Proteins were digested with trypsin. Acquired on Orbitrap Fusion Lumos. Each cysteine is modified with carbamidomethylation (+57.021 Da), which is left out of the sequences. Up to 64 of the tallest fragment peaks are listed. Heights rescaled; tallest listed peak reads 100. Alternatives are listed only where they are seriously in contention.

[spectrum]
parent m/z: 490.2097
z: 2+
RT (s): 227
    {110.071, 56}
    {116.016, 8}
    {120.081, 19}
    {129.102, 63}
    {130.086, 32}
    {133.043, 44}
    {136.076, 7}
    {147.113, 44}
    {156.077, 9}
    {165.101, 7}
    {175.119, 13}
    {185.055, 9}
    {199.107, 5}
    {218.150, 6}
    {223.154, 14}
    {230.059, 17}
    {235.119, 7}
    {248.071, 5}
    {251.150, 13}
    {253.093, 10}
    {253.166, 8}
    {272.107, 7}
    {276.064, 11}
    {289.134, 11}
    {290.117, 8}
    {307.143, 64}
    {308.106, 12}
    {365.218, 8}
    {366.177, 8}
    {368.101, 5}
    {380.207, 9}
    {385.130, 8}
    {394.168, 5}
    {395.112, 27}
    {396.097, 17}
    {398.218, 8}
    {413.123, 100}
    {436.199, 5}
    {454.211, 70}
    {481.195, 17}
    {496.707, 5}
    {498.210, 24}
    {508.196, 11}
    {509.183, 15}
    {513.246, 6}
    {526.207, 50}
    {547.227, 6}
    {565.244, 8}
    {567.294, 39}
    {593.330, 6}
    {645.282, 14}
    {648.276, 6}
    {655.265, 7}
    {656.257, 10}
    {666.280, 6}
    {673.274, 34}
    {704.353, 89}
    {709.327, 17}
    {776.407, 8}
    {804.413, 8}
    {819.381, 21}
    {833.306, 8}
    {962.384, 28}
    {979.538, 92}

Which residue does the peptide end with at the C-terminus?
K = lysine.

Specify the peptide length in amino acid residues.
Residues: 7.

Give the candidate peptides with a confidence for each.
CDHIFCK [99%]

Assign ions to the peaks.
{"110.071": "H immonium", "120.081": "F immonium", "129.102": "y1-18", "130.086": "y1-17", "133.043": "a1", "147.113": "y1", "223.154": "int(HI-28)", "248.071": "a2", "251.150": "int(HI)", "253.093": "int(DH)", "276.064": "b2", "289.134": "y2-18", "290.117": "y2-17", "307.143": "y2", "308.106": "int(FC)", "366.177": "int(DHI)", "385.130": "a3", "395.112": "b3-18", "398.218": "int(HIF)", "413.123": "b3", "436.199": "y3-18", "454.211": "y3", "498.210": "a4", "508.196": "b4-18", "513.246": "int(DHIF)", "526.207": "b4", "567.294": "y4", "645.282": "a5", "655.265": "b5-18", "673.274": "b5", "704.353": "y5", "819.381": "y6", "833.306": "b6"}

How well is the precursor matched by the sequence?
Calculation gives m/z 490.2099, hence an error of -0.3 ppm.